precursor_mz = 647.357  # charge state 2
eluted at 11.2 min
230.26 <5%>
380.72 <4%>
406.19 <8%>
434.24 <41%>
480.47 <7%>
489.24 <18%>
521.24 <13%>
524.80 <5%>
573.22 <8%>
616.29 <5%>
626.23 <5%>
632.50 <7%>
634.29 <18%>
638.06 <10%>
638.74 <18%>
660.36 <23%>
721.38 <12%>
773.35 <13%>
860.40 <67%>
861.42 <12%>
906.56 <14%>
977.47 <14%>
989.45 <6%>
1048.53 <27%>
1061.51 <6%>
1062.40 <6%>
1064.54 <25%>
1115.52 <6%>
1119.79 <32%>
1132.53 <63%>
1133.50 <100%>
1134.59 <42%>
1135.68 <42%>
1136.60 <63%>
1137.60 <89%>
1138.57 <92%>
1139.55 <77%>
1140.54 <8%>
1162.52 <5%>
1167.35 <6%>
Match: [TMTpro]-ESLSGQAAAR - 0.99
Monoisotopic mass: 1292.7009 Da
Matched intensity: 27%
Bond coverage: 7 of 9
Protein match: Cytochrome b-c1 complex subunit Rieske, mitochondrial (Uqcrfs1, Q9CR68)
Protein positions: 53-62
Protein's organism: Mus musculus
Precursor neutral mass: 1292.699 Da
Order not shown by the fragments: G5-Q6, A9-R10
What each peak is:
860.40 y9
434.24 b1
1048.53 b8
660.36 y7
634.29 b3
906.56 b6
977.47 b7
521.24 b2
773.35 y8
861.42 y9 13C
721.38 b4
573.22 y6
406.19 a1
616.29 b3-H2O

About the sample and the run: Sample organism: Mus musculus. Digestion protease: trypsin. MS2 spectra: CID, acquired on Orbitrap Eclipse. MS2 resolution: low (0.5 m/z tolerance).